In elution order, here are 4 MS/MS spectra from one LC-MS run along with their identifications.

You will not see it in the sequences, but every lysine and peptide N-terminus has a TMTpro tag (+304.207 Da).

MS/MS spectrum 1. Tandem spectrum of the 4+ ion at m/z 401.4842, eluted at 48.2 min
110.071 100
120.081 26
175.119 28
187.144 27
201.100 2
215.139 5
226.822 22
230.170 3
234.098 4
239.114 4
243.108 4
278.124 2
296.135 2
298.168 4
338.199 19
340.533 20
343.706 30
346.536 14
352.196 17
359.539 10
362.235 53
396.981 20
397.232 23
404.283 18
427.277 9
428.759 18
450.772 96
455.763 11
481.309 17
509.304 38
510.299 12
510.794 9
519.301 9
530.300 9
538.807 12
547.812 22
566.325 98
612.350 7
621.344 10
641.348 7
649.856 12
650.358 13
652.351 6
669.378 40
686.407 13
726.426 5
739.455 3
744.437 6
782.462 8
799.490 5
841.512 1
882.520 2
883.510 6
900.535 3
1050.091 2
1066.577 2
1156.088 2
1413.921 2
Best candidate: GFGHTLGNALRR
ID confidence: 99%
Bonds covered: 7 of 11
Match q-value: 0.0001
Marked peaks:
- 175.119: y1
- 686.407: y6
- 343.706: y6(2+)
- 799.490: y7
- 900.535: y8
- 450.772: y8(2+)
- 519.301: y9(2+)
- 346.536: y9(3+)
- 547.812: y10(2+)
- 621.344: y11(2+)
- 362.235: b1
- 509.304: b2
- 566.325: b3
- 352.196: b4(2+)
- 427.277: y3-17
- 669.378: y6-17
- 782.462: y7-17
- 882.520: y8-18
- 883.510: y8-17
- 510.299: y9-18(2+)
- 538.807: y10-18(2+)
- 481.309: a2
- 396.981: p-18(4+)
- 187.144: int. TL-28
- 215.139: int. TL
- 239.114: int. HT
- 243.108: int. GNA
- 278.124: int. GHT-18
- 296.135: int. GHT
- 110.071: Imm-H
- 120.081: Imm-F
- 397.232: p-18(4+) M+1

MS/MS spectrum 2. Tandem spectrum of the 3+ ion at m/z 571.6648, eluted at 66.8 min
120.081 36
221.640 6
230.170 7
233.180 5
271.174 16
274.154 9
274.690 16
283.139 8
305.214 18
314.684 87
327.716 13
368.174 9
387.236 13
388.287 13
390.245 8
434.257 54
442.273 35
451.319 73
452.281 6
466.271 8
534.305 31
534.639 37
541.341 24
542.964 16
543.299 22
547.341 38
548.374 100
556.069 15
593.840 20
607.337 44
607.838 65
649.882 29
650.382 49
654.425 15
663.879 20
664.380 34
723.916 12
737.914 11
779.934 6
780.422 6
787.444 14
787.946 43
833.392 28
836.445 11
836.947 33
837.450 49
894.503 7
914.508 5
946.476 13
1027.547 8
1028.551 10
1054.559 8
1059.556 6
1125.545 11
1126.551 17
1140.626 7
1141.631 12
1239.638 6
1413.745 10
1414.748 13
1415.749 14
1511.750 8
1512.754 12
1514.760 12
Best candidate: HVLIIGGGDGAMLR
ID confidence: 90%
Bonds covered: 6 of 13
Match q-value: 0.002
Marked peaks:
- 274.154: y5(2+)
- 833.392: y9
- 946.476: y10
- 1059.556: y11
- 442.273: b1
- 221.640: b1(2+)
- 541.341: b2
- 271.174: b2(2+)
- 654.425: b3
- 327.716: b3(2+)
- 305.214: whole tag

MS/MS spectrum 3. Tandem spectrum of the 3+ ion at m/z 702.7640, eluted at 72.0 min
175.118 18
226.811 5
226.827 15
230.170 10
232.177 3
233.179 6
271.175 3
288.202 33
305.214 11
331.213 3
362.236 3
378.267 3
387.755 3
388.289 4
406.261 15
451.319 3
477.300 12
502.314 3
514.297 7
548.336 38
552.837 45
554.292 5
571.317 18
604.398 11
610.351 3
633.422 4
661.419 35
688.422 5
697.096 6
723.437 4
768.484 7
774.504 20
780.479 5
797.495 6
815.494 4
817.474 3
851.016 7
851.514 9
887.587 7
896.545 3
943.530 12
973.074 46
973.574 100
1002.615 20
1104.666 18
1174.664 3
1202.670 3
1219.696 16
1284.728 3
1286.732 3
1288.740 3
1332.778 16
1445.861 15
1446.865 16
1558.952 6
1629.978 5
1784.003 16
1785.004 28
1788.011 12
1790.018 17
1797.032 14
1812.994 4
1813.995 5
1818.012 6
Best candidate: TAAILLDTKGPEIR
ID confidence: 99%
Bonds covered: 12 of 13
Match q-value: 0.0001
Marked peaks:
- 175.118: y1
- 288.202: y2
- 514.297: y4
- 571.317: y5
- 502.314: y6(2+)
- 1104.666: y7
- 552.837: y7(2+)
- 1219.696: y8
- 610.351: y8(2+)
- 1332.778: y9
- 1445.861: y10
- 723.437: y10(2+)
- 1558.952: y11
- 1629.978: y12
- 815.494: y12(2+)
- 851.016: y13(2+)
- 406.261: b1
- 477.300: b2
- 548.336: b3
- 661.419: b4
- 774.504: b5
- 887.587: b6
- 1002.615: b7
- 768.484: b9(2+)
- 271.175: y2-17
- 554.292: y5-17
- 1202.670: y8-17
- 378.267: a1
- 633.422: a4
- 305.214: whole tag
- 851.514: y13(2+) M+1
- 1446.865: y10 M+1

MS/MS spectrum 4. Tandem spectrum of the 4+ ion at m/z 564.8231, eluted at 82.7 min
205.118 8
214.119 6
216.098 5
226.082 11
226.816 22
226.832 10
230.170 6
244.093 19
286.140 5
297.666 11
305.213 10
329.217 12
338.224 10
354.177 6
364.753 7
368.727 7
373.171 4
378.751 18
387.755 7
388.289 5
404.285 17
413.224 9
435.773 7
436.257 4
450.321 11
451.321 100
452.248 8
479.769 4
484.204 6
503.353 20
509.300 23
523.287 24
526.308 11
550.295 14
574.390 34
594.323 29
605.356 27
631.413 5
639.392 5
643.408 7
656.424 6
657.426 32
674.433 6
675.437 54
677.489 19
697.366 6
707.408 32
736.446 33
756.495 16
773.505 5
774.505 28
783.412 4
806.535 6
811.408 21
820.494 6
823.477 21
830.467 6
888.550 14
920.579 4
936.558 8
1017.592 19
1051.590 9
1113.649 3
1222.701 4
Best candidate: M(ox)AALIQSGLDLSPIITHR
ID confidence: 99%
Bonds covered: 12 of 17
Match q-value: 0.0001
Marked peaks:
- 413.224: y3
- 526.308: y4
- 639.392: y5
- 736.446: y6
- 368.727: y6(2+)
- 823.477: y7
- 936.558: y8
- 1051.590: y9
- 452.248: b1
- 523.287: b2
- 594.323: b3
- 707.408: b4
- 820.494: b5
- 643.408: b4-64
- 756.495: b5-64
- 286.140: int. GLD
- 373.171: int. SGLD
- 305.213: whole tag

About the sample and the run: Digestion enzyme: trypsin. MS instrument: Orbitrap Fusion Lumos.